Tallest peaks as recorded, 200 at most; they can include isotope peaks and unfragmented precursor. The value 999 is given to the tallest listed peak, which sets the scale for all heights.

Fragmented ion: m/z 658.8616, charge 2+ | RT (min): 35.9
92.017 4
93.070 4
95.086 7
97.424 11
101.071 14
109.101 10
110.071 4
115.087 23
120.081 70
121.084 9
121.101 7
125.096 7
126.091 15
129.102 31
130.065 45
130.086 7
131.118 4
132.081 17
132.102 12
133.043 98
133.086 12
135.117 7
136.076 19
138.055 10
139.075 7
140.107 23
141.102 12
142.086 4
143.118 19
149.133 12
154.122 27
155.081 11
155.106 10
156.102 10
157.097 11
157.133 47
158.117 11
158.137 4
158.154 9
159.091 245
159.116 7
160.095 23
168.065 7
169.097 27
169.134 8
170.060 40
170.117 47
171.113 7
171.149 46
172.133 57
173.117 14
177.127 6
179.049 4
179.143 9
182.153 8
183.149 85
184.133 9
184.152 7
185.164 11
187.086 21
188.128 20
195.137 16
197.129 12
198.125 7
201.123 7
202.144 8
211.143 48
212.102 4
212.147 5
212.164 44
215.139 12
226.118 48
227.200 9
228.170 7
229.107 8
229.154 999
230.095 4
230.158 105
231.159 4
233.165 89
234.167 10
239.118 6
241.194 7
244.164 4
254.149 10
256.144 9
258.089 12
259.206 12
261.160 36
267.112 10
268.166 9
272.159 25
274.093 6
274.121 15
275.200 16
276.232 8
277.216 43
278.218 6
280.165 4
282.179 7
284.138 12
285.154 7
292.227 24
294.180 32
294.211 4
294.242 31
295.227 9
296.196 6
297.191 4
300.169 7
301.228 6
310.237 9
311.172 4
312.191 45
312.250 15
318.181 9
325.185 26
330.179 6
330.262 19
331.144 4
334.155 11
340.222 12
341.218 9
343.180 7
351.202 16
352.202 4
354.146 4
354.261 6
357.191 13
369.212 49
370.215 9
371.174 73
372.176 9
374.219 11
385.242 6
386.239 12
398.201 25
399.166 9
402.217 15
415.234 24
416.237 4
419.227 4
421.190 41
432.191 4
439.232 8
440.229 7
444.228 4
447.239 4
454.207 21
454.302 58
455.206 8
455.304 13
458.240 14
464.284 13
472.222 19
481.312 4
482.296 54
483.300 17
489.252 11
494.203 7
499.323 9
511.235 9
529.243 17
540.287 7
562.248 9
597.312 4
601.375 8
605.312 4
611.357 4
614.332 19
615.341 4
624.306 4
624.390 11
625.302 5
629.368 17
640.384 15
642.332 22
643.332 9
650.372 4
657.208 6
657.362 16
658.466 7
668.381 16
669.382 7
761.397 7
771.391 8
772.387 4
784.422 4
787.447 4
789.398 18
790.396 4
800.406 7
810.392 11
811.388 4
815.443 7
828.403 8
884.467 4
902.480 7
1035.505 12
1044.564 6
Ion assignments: 132.10 [y1 +I] | 229.15 [y2 +P] | 415.23 [y3 +W] | 261.16 [b2 +FI] | 421.19 [b3 +C[+57.0215]] | 789.40 [b7] | 902.48 [b8 +L] | 211.14 [y2-H2O] | 668.38 [y6-H2O] | 771.39 [b7-H2O] | 884.47 [b8-H2O] | 233.17 [a2] | 761.40 [a7] | 143.12 [int. GL-CO] | 171.11 [int. GL] | 197.13 [int. LT-H2O] | 215.14 [int. LT] | 230.10 [int. C[+57.0215]P-CO] | 254.15 [int. LTG-H2O] | 256.14 [int. WP-CO] | 258.09 [int. C[+57.0215]P] | 272.16 [int. LTG] | 274.12 [int. IC[+57.0215]] | 284.14 [int. WP] | 294.18 [int. PLT-H2O] | 300.17 [int. LW] | 312.19 [int. PLT] | 357.19 [int. GLW] | 369.21 [int. PLTG] | 371.17 [int. IC[+57.0215]P] | 385.24 [int. LTGL] | 458.24 [int. TGLW] | 472.22 [int. C[+57.0215]PLT] | 482.30 [int. PLTGL] | 120.08 [F immonium] | 133.04 [C(cam) immonium] | 159.09 [W immonium] | 121.08 [F immonium isotope] | 160.10 [W immonium isotope] | 212.15 [y2-H2O isotope] | 230.16 [y2 isotope] | 231.16 [y2 2nd isotope] | 234.17 [a2 isotope] | 370.22 [int. PLTG isotope] | 372.18 [int. IC[+57.0215]P isotope] | 416.24 [y3 isotope] | 483.30 [int. PLTGL isotope] | 669.38 [y6-H2O isotope] | 790.40 [b7 isotope]
Assignment: FIC[+57.0215]PLTGLWPI [confident, 99%]
PTMs: carbamidomethylation on C3 | Chemical formula: C65H97N13O14S | Calculated monoisotopic mass: 1315.6999 Da | Intensity explained: 55% | Protein: Beta-2-glycoprotein 1 (APOH, P02749) | Residues: 64-74 | Termini: one end was not made by the enzyme | Order not shown by the fragments: F1-I2, P4-G7

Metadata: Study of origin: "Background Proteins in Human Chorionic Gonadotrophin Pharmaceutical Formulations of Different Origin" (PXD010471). The sample under study is from Homo sapiens. The proteins were cleaved with trypsin. Instrument = Q Exactive; fragmentation = HCD.